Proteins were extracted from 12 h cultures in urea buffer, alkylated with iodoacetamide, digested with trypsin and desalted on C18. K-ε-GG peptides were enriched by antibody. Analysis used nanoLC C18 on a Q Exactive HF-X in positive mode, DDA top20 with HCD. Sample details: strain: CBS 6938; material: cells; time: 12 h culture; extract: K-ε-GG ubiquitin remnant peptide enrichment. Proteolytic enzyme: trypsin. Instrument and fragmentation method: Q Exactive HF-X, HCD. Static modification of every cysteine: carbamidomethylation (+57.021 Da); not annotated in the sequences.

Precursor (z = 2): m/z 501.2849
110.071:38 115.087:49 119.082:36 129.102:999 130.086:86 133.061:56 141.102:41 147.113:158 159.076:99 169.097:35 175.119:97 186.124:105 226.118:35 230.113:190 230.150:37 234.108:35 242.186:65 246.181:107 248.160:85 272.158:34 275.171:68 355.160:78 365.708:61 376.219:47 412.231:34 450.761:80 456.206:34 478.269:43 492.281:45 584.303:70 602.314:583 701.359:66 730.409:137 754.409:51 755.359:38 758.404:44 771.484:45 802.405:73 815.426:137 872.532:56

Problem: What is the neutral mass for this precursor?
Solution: It is 1000.555 Da, since (m/z − 1.00728) × 2 gives that value.

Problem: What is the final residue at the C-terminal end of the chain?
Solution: Lysine, written K.

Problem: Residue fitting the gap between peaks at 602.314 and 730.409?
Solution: The interval measures 128.095 and matches lysine (K), residue mass 128.095.

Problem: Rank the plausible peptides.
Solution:
- TGLKPEQTK: 0.99

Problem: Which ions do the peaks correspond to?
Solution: y1-H2O = 129.102, y1-NH3 = 130.086, y1 = 147.113, b2 = 159.076, y2-H2O = 230.150, y2 = 248.160, b3 = 272.158, int. PEQ = 355.160, y6 2+ = 365.708, y3 = 376.219, y8 2+ = 450.761, int. PEQT = 456.206, p-H2O 2+ = 492.281, y5-H2O = 584.303, y5 = 602.314, y6 = 730.409, b7 = 754.409